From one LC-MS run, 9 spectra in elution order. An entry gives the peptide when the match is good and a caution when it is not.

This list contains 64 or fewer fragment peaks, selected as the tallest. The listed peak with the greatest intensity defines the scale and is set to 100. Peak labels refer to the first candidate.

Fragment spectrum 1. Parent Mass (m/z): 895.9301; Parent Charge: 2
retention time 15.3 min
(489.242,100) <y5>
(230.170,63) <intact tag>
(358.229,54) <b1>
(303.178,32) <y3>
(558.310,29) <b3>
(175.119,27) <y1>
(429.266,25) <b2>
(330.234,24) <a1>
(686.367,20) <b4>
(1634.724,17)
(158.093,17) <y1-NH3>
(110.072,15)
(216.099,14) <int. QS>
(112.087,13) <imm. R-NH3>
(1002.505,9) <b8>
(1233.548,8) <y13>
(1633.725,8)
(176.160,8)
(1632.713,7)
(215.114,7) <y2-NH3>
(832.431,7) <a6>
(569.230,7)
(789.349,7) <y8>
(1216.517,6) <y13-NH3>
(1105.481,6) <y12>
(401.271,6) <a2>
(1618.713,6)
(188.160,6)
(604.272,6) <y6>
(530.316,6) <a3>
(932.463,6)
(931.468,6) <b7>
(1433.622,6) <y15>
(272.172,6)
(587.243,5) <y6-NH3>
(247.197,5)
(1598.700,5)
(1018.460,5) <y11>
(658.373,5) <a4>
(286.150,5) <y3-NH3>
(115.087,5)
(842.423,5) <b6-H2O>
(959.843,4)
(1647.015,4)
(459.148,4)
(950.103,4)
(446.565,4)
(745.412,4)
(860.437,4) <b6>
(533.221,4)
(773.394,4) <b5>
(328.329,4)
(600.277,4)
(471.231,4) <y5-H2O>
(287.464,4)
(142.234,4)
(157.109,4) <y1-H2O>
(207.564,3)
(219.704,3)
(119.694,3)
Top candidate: [TMT6plex]-QAEQSSAAGQDGEAGR
ID confidence: 0.99
PTMs: a TMT 6/10/11-plex tag on the N-terminus
Bond coverage: 12 of 15
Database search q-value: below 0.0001
Species: Mus musculus

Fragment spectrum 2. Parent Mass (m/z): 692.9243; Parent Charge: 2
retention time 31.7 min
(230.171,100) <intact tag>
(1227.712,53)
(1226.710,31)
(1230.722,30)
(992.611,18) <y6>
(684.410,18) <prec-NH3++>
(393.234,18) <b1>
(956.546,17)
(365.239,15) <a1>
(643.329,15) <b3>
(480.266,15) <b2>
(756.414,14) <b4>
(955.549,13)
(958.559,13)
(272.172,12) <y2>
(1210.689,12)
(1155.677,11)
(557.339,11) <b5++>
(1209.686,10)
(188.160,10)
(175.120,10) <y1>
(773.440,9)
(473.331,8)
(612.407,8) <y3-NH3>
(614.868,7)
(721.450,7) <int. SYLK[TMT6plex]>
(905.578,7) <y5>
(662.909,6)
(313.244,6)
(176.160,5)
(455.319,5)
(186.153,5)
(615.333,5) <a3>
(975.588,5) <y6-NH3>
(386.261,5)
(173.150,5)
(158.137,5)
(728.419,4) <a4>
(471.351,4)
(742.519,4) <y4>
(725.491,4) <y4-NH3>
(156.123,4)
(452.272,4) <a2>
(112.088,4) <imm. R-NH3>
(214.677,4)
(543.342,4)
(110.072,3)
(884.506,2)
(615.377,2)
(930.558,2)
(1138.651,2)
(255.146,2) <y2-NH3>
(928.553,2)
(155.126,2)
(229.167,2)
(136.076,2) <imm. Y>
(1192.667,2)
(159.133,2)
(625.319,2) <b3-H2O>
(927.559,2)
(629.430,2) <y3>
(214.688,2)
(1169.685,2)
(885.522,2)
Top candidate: [TMT6plex]-YSYLK[TMT6plex]PR
ID confidence: 0.99
PTMs: a TMT 6/10/11-plex tag on the N-terminus and a TMT 6/10/11-plex tag on K5
Bond coverage: 6 of 6
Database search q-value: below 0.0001
Species: Mus musculus

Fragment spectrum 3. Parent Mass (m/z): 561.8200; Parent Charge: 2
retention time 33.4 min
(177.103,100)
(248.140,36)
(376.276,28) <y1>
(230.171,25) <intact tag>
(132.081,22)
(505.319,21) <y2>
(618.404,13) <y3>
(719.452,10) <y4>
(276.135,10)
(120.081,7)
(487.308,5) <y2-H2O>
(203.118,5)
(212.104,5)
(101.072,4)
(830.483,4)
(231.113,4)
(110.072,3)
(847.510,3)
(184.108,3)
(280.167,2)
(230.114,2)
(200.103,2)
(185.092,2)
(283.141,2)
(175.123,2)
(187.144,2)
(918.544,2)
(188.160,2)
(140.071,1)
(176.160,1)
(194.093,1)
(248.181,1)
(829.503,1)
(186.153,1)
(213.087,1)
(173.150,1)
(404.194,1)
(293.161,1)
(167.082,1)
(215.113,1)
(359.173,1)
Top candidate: [Acetyl]-M[Oxidation]TITIEK[TMT6plex]
ID confidence: 0.50
Runners-up: [Acetyl]-M[Oxidation]TITEIK[TMT6plex] (0.25)
Two adjacent residues could be the other way round.

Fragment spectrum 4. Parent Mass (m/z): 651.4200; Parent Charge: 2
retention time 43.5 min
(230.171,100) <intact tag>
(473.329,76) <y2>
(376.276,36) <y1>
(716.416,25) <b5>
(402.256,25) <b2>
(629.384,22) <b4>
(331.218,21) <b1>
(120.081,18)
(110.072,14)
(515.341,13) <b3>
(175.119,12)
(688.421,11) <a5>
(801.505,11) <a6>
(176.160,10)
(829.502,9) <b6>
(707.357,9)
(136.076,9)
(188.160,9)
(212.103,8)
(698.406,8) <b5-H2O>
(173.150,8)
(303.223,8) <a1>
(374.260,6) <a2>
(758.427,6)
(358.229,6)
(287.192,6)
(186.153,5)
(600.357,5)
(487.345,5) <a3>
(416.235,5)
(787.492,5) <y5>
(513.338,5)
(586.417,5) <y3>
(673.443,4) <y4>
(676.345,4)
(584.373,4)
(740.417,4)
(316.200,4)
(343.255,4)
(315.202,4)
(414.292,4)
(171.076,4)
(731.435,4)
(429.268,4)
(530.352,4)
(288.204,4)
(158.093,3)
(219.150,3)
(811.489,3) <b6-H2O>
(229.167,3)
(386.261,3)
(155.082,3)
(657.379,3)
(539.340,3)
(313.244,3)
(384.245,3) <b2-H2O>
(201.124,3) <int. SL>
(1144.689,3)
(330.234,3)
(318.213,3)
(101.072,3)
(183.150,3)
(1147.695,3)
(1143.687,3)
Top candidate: [TMT6plex]-TALNSLPK[TMT6plex]
ID confidence: 0.90
PTMs: a TMT 6/10/11-plex tag on the N-terminus and a TMT 6/10/11-plex tag on K8
Bond coverage: 7 of 7
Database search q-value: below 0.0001
Species: Mus musculus
Likely also present: [TMT6plex]-LAADGTVM[Oxidation]NTFAHK[TMT6plex] (3+, m/z 650.69): 414.292 b2 | 513.338 y2 | 584.373 y3 | 600.357 b4 | 657.379 b5 | 758.427 b6

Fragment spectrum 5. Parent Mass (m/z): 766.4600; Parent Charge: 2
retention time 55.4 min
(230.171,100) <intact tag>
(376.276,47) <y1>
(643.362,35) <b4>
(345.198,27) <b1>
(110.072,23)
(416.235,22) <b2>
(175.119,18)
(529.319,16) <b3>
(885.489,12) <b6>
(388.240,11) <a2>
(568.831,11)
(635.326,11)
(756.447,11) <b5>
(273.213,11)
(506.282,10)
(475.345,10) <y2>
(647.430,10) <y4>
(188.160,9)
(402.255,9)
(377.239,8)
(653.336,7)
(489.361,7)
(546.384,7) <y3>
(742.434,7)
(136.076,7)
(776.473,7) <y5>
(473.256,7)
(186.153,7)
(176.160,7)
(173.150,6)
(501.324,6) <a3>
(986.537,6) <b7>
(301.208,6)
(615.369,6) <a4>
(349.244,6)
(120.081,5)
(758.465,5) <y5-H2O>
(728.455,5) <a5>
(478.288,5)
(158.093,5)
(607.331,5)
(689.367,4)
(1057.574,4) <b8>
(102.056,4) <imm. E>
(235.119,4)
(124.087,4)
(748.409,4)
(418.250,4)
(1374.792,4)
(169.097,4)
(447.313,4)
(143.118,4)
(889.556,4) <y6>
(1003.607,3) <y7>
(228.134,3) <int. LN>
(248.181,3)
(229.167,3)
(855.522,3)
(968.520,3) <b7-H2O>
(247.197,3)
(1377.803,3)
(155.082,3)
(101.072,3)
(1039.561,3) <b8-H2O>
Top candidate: [TMT6plex]-DALNIETAVK[TMT6plex]
ID confidence: 0.99
PTMs: a TMT 6/10/11-plex tag on the N-terminus and a TMT 6/10/11-plex tag on K10
Bond coverage: 9 of 9
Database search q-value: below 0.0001
Species: Mus musculus

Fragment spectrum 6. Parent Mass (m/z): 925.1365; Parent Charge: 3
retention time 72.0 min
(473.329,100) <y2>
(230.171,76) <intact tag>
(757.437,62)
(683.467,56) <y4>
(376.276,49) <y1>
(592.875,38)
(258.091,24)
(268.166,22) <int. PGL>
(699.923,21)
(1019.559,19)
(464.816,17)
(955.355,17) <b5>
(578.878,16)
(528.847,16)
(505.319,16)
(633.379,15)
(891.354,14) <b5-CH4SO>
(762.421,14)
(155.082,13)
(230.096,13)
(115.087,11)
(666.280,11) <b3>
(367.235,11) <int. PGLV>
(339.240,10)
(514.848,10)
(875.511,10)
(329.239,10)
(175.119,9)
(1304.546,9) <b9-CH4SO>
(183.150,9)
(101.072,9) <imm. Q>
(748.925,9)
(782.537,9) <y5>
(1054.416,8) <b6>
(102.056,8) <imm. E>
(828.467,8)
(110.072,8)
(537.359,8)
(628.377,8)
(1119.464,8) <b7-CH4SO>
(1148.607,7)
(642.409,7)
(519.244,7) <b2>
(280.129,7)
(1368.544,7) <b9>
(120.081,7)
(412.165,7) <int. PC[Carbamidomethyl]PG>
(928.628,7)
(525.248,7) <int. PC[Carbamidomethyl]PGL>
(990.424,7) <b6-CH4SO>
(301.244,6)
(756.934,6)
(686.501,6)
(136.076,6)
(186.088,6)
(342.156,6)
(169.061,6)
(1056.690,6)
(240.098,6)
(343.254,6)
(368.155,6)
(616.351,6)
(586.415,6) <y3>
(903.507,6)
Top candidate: [TMT6plex]-EC[Carbamidomethyl]M[Oxidation]C[Carbamidomethyl]EVEGQVPC[Carbamidomethyl]PGLVPLPK[TMT6plex]
ID confidence: 0.99
PTMs: a TMT 6/10/11-plex tag on the N-terminus, carbamidomethylation on C2, oxidation on M3, carbamidomethylation on C4, carbamidomethylation on C12 and a TMT 6/10/11-plex tag on K20
Bond coverage: 10 of 19
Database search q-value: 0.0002
Species: Mus musculus
Likely also present: [TMT6plex]-VK[TMT6plex]LEQQVDDLEGSLEQEK[TMT6plex] (3+, m/z 925.52): 505.319 y2 | 633.379 y3 | 686.501 b2 | 762.421 y4 | 875.511 y5 | 928.628 b4 | 1019.559 y7 | 1056.690 b5 | 1148.607 y8

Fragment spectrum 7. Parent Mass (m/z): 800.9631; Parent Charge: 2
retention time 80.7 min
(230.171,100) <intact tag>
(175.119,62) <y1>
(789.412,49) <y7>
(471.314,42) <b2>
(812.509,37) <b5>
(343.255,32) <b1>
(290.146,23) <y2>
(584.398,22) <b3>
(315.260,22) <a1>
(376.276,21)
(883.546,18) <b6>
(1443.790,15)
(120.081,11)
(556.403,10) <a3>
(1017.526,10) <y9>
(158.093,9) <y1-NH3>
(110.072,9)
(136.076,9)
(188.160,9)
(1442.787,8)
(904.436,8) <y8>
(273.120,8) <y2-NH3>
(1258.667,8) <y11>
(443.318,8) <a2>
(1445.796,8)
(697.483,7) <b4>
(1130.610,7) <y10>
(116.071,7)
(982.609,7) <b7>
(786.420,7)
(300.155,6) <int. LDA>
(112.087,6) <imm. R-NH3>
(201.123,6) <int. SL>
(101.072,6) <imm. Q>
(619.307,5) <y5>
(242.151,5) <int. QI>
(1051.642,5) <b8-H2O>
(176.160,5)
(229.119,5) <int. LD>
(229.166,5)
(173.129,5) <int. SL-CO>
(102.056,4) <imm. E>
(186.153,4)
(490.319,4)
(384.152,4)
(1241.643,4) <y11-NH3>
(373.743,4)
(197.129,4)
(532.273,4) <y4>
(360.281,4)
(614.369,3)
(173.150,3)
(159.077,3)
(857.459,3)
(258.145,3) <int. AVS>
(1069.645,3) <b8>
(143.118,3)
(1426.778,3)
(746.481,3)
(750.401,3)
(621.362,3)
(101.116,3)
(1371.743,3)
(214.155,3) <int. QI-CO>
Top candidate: [TMT6plex]-LQILDAVSLEDR
ID confidence: 0.99
PTMs: a TMT 6/10/11-plex tag on the N-terminus
Bond coverage: 10 of 11
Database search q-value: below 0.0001
Species: Mus musculus

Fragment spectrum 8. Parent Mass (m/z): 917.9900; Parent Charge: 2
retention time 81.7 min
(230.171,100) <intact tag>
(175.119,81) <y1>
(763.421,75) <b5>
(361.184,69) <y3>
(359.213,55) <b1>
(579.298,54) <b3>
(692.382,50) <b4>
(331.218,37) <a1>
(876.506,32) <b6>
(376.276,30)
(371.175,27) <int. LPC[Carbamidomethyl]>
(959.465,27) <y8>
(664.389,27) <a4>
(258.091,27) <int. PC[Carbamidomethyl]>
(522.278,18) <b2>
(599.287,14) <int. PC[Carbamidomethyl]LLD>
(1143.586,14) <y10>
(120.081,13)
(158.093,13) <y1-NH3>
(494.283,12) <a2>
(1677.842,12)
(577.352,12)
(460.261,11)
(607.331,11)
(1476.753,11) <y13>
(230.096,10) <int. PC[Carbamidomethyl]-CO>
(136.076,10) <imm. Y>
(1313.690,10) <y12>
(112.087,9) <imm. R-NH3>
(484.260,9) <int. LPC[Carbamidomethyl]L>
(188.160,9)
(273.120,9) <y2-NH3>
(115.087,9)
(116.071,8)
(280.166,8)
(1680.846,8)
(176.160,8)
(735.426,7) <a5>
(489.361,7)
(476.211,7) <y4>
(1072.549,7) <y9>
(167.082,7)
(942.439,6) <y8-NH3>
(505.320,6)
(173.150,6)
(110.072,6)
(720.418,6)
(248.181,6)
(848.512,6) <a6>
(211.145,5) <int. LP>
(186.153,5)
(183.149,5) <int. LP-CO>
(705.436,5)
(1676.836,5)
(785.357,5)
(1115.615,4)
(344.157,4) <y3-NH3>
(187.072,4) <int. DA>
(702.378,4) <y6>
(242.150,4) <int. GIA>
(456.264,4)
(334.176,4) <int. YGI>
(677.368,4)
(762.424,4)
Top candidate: [TMT6plex]-EYGIALPC[Carbamidomethyl]LLDADR
ID confidence: 0.99
PTMs: a TMT 6/10/11-plex tag on the N-terminus and carbamidomethylation on C8
Bond coverage: 10 of 13
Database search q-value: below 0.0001
Species: Mus musculus

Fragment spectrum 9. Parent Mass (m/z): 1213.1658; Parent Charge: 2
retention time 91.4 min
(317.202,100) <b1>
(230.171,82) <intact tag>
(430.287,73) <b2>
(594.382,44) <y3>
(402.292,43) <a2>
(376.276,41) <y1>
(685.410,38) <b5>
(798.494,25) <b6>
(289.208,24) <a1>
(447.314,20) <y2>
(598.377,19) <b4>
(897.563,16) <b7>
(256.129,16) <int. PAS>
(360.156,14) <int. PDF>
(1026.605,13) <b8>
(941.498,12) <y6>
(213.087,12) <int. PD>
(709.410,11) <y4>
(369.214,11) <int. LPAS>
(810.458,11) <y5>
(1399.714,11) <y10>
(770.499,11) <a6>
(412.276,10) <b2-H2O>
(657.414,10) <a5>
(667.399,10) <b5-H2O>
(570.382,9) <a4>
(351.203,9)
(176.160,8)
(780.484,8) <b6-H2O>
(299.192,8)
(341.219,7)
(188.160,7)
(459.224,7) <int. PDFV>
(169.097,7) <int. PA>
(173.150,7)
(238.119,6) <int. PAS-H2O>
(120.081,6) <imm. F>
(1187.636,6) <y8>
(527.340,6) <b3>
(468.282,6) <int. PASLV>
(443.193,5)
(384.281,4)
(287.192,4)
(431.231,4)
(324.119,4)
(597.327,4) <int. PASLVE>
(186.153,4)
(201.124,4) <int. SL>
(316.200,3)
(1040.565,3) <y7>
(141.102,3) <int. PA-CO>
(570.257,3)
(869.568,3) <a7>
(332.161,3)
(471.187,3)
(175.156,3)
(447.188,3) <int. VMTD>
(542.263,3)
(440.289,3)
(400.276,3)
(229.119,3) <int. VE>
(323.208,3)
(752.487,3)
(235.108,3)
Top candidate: [TMT6plex]-SLPASLVEPDFVMTDFAK[TMT6plex]
ID confidence: 0.99
PTMs: a TMT 6/10/11-plex tag on the N-terminus and a TMT 6/10/11-plex tag on K18
Bond coverage: 16 of 17
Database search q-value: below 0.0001
Species: Mus musculus

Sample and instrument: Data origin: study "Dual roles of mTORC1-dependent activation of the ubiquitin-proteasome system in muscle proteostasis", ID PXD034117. Taxon: Mus musculus. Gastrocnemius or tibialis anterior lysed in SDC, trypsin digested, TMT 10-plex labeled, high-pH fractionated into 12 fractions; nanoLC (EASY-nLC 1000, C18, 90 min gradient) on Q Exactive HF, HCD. The sample: material: skeletal muscle. Digestion was done with trypsin. Data were collected on Q Exactive HF.